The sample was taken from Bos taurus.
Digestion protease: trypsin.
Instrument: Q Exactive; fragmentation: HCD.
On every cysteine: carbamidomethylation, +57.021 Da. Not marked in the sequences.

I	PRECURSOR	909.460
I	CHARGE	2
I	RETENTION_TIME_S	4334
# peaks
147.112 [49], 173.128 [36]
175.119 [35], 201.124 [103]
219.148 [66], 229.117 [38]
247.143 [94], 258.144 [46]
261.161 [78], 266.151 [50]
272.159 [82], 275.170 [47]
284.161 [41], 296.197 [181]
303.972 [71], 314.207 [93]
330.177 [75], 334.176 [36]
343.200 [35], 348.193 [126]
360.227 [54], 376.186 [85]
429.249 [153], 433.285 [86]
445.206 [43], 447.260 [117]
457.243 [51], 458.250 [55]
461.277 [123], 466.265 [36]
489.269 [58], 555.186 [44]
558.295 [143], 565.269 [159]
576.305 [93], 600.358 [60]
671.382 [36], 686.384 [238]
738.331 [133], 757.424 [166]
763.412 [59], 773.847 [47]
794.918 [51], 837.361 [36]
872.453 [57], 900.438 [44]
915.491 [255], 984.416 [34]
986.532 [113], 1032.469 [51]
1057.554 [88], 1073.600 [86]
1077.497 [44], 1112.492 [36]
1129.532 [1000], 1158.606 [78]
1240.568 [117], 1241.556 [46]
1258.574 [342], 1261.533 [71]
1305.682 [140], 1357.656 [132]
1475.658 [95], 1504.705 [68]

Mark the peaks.
y1 at 147.112; a2 at 173.128; b2 at 201.124; int. FV-CO at 219.148; int. VE at 229.117; int. FV at 247.143; y2-NH3 at 258.144; int. IF at 261.161; y2 at 275.170; b3-H2O at 296.197; b3 at 314.207; int. SIF at 348.193; int. IFV at 360.227; int. FVE at 376.186; a4 at 433.285; int. SIFV at 447.260; b4 at 461.277; int. IFVE at 489.269; y10^2 at 565.269; b6-H2O at 671.382; y6 at 686.384; y7 at 757.424; y8 at 872.453; p-H2O^2 at 900.438; y9 at 1032.469; y10-NH3 at 1112.492; y10 at 1129.532; y11-H2O at 1240.568; y11-NH3 at 1241.556; y11 at 1258.574; b12 at 1357.656; y13 at 1504.705

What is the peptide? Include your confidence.
ISIFVEPCDAPQSVQK
Confidence in the match: 0.99